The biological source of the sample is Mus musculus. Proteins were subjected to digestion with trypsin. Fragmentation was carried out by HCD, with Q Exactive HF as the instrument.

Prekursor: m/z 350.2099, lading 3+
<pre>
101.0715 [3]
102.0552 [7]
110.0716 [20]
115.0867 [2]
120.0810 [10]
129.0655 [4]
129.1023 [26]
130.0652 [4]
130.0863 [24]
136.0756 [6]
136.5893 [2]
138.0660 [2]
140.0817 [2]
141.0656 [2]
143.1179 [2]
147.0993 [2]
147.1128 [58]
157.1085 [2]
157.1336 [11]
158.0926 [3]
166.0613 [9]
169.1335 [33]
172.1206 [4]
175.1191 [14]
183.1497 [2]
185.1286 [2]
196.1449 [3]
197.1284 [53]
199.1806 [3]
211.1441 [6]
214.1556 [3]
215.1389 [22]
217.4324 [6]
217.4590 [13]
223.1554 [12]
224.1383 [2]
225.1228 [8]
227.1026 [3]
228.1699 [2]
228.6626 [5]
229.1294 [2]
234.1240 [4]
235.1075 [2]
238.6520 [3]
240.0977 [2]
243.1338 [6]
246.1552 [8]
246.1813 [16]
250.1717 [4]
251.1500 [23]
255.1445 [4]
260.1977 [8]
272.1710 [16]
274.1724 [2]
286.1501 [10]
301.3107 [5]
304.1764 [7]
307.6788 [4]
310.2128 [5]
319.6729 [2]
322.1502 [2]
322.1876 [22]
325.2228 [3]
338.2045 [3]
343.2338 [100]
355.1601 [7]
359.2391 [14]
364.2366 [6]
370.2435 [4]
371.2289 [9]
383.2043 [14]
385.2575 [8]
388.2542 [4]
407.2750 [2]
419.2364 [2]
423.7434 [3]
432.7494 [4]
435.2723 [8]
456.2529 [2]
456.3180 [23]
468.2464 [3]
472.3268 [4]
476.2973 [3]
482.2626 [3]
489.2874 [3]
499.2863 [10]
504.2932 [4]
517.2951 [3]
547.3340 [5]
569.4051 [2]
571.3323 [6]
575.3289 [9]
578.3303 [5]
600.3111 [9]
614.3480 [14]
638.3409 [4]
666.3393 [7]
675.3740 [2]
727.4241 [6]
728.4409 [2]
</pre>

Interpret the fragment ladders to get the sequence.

Charge 3+ and m/z 350.2099 put the neutral mass of the precursor at 1047.608 Da.

y ladder from the C-terminus, baseline water + proton = 19.018:
y1 147.1128: +128.0950 = K
y2 260.1977: +113.0849 = L/I
y3 388.2542: +128.0565 = Q
y4 517.2951: +129.0409 = E
y5 614.3480: +97.0529 = P
y6 727.4241: +113.0761 = L/I
Last y ion to MH+: 321.19 = unidentified residues

The b series is read from the N-terminus and starts from a proton (1.007):
b2 185.1286: +184.1213 = possibly A + L/I (order not shown)
b3 322.1876: +137.0590 = H
b4 435.2723: +113.0847 = L/I

The steps fix [gap 184.1213]HLPEQLK, where a mass stands for residues that they leave open. Leu and Ile weigh the same, so both are written L.

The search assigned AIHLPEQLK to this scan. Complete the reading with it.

184.1213 = AI (calculated 184.121)
The peptide's calculated mass is 1047.608 Da.

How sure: secure
Fragment annotation: imm Q (101.0715), imm E (102.0552), imm H (110.0716), y1-H2O (129.1023), y1-NH3 (130.0863), y1 (147.1128), a2 (157.1336), b2 (185.1286), y2 (260.1977), b3-H2O (304.1764), y5++ (307.6788), b3 (322.1876), int PEQ (355.1601), int IHL (364.2366), y3-H2O (370.2435), y3-NH3 (371.2289), y3 (388.2542), a4 (407.2750), y7-H2O++ (423.7434), y7++ (432.7494), b4 (435.2723), int LPEQ (468.2464), y8++ (489.2874), y4-H2O (499.2863), y4 (517.2951), y5 (614.3480), y6 (727.4241)